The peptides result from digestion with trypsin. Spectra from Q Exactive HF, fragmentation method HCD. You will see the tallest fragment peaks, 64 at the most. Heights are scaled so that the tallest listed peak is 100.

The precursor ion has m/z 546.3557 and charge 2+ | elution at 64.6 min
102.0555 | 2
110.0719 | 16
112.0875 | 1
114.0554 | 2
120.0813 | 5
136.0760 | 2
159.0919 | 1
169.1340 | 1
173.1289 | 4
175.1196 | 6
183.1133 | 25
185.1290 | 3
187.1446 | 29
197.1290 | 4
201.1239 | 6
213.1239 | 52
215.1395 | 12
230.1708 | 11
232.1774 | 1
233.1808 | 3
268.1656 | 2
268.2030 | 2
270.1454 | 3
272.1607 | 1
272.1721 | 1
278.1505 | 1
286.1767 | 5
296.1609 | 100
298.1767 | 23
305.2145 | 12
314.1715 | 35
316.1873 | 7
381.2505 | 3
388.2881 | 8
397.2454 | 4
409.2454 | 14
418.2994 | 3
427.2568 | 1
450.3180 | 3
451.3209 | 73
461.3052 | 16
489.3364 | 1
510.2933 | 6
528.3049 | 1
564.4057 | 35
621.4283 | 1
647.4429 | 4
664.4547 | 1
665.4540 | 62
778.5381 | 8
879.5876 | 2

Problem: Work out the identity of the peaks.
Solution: 451.3209 y1, 564.4057 y2, 665.4540 y3, 778.5381 y4, 879.5876 y5, 114.0554 b1, 213.1239 b2, 314.1715 b3, 427.2568 b4, 528.3049 b5, 647.4429 y3-H2O, 296.1609 b3-H2O, 409.2454 b4-H2O, 510.2933 b5-H2O, 185.1290 a2, 286.1767 a3, 173.1289 internal-VT-CO, 183.1133 internal-VT-H2O, 187.1446 internal-TI-CO, 197.1290 internal-TI-H2O, 201.1239 internal-VT, 215.1395 internal-TI, 298.1767 internal-TIT-H2O, 316.1873 internal-TIT, 305.2145 whole tag

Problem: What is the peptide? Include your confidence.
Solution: [Acetyl]-AVTITLK[TMTpro] - very high, 99%

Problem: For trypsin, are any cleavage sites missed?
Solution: Missed sites: 0.

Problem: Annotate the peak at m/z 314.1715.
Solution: The signal at m/z 314.1715 is annotated b3: the first 3 residues (AVT), charge 1+.